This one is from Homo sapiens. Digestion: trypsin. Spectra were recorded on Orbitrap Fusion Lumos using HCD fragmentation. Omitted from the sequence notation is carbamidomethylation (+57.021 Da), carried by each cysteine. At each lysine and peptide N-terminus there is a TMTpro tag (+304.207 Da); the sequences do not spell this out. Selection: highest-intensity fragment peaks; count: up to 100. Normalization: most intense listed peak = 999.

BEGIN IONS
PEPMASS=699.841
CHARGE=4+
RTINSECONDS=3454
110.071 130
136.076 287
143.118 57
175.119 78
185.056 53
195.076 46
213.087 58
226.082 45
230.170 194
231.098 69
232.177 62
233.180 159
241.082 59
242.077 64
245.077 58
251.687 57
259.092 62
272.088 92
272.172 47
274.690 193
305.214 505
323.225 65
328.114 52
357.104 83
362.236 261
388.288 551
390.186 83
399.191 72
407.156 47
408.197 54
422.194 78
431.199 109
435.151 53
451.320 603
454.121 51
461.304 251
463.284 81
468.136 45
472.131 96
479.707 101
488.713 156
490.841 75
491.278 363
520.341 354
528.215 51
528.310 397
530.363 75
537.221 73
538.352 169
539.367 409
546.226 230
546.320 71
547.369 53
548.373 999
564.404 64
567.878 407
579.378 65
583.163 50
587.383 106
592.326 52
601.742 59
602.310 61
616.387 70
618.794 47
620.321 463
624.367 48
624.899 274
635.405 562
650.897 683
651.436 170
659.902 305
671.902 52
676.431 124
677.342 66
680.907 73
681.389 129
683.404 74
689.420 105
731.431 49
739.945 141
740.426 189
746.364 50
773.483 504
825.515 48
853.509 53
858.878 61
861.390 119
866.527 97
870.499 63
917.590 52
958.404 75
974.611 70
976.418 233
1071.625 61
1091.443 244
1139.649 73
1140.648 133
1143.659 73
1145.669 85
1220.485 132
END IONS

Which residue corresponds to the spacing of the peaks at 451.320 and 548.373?
The gap comes to 97.053. The residue that fits is proline (P), residue mass 97.053.

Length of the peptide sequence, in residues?
It has 17 residues.

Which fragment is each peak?
274.690 -> y2^2+; 305.214 -> whole tag; 362.236 -> b1; 451.320 -> y1; 463.284 -> a2; 490.841 -> y3^2+; 491.278 -> b2; 530.363 -> y2-H2O; 539.367 -> y4^2+; 548.373 -> y2; 567.878 -> y5^2+; 587.383 -> int GPK; 592.326 -> a3; 602.310 -> b3-H2O; 616.387 -> y6-NH3^2+; 620.321 -> b3; 624.899 -> y6^2+; 677.342 -> b4; 680.907 -> y7-NH3^2+; 689.420 -> y7^2+; 731.431 -> y8-NH3^2+; 739.945 -> y8^2+; 746.364 -> b5-H3PO4; 861.390 -> b6-H3PO4; 976.418 -> b7-H3PO4; 1091.443 -> b8-H3PO4; 1220.485 -> b9-H3PO4

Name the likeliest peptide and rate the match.
GEEGS(ph)DDDETENGPKPK 0.99

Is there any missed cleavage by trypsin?
None were missed.